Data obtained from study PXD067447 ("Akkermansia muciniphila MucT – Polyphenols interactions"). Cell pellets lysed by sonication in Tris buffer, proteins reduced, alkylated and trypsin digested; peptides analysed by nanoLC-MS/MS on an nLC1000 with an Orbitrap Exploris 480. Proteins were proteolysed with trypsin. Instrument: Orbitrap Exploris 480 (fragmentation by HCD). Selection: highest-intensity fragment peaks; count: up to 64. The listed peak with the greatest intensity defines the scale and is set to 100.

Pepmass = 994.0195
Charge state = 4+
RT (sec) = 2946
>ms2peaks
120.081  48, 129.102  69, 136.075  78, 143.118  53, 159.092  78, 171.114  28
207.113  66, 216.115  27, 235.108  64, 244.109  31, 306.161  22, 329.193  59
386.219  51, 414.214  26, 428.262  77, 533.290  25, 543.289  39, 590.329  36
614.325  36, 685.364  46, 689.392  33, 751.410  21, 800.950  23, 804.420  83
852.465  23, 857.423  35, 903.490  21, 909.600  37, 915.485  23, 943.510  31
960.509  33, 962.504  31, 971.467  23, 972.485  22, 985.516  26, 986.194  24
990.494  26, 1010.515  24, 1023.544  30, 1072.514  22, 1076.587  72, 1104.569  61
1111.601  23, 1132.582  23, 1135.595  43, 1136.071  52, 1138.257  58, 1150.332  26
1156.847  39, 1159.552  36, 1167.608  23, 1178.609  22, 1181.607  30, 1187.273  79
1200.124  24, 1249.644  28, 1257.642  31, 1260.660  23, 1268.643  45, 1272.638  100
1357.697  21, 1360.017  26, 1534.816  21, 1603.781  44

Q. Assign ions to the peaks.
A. 1272.64 is y13; 1187.27 is y33 3+; 159.09 is imm(W); 428.26 is y4; 207.11 is int FS-CO; 235.11 is int FS; 1104.57 is y31 3+; 329.19 is y3; 1138.26 is y32 3+; 143.12 is a2; 386.22 is a4; 120.08 is imm(F); 685.36 is y7; 1603.78 is y16; 1135.60 is y22 2+; 543.29 is y5; 1159.55 is y12; 614.33 is y6; 857.42 is y9; 244.11 is int GW; 1257.64 is y24 2+; 1023.54 is y29 3+; 171.11 is b2; 216.12 is int GW-CO; 414.21 is b4; 1200.12 is y23-H2O 2+; 852.47 is b15 2+; 971.47 is y10; 1072.51 is y11; 1534.82 is y29 2+

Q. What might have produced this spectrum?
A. GLGWFTNELATRLPFPLQEAKPFSLSTNGDAADVPGR (high, 90%)

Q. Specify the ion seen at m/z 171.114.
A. The signal at m/z 171.114 corresponds to b2, namely the first 2 residues (GL), charge 1+.

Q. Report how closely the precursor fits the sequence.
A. The calculated m/z is 994.0115, so the error is +8.0 ppm.

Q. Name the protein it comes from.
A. Sulfite reductase (NADPH) (Amuc_1294, B2URN3), residues 306 to 342.

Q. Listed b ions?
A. b2, b4 and b15.